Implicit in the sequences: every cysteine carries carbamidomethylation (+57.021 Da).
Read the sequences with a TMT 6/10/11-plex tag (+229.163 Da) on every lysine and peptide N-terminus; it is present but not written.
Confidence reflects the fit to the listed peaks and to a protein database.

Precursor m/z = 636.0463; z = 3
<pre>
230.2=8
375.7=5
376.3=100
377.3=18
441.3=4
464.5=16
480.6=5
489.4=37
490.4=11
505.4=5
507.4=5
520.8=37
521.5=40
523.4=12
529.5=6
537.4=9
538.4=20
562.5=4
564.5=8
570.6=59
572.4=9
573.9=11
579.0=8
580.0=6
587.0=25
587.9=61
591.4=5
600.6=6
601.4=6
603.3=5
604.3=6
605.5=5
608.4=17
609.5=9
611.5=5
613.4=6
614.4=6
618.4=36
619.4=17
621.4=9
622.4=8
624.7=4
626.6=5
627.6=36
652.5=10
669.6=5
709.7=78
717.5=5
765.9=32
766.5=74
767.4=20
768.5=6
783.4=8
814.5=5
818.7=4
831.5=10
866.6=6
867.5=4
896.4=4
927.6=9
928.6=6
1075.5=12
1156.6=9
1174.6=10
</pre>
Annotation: 376.3 -> y1 | 489.4 -> y2 | 652.5 -> y3 | 767.4 -> y4 | 866.6 -> y5 | 814.5 -> b5 | 927.6 -> b6 | 464.5 -> b6++ | 520.8 -> b7++ | 570.6 -> b8++ | 627.6 -> b9++ | 709.7 -> b10++ | 765.9 -> b11++ | 377.3 -> y1 isotope | 768.5 -> y4 isotope | 928.6 -> b6 isotope
Peptide: EDLQVLIVDYLK
Confidence: 99%
Modifications: only the fixed ones
Formula: C83[13C]8H150N16[15N]2O25
Intensity explained: 46%
Bond coverage: 7 of 11
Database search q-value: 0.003
Taxon: Homo sapiens
Measured neutral mass: 1905.117 Da
Residues the ladder does not order: E1-V5

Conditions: The sample was prepared from Homo sapiens. Protease for the digest: trypsin. MS2 spectra: CID, acquired on Orbitrap Fusion Lumos. Fragment masses are of low resolution, good to about 0.5 m/z.